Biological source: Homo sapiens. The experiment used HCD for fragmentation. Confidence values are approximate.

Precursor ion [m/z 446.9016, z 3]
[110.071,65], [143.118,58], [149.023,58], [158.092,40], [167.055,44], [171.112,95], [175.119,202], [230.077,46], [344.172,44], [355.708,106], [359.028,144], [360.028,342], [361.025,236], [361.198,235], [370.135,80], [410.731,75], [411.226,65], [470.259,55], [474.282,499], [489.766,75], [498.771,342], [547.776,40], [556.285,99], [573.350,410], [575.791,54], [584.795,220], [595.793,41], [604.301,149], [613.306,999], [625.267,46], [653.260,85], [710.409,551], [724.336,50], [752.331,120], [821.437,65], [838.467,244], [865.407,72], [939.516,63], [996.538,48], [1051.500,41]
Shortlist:
1. IGGDGTQHVLWR (prob. 0.99)
Mods: none
Formula: C59H91N19O17
Calculated mass: 1337.6840 Da
Precursor mass error: -0.8 ppm
Share of listed intensity explained: 78%
Protein: Platelet-activating factor acetylhydrolase IB subunit alpha1 (PAFAH1B3, Q15102)
Protein's organism: Homo sapiens
Measured neutral mass: 1337.683 Da
Annotated peaks:
- y1, 175.119
- y2, 361.198
- y3, 474.282
- y4, 573.350
- y5, 710.409
- y5^2+, 355.708
- y6, 838.467
- y7, 939.516
- y7^2+, 470.259
- y8, 996.538
- y8^2+, 498.771
- y9^2+, 556.285
- y10^2+, 584.795
- y11^2+, 613.306
- b2, 171.112
- b9, 865.407
- y1-17, 158.092
- y2-17, 344.172
- y6-17, 821.437
- y6-17^2+, 411.226
- y8-18^2+, 489.766
- y9-17^2+, 547.776
- y10-18^2+, 575.791
- y11-18^2+, 604.301
- a2, 143.118
- internal GGD, 230.077
- immonium H, 110.071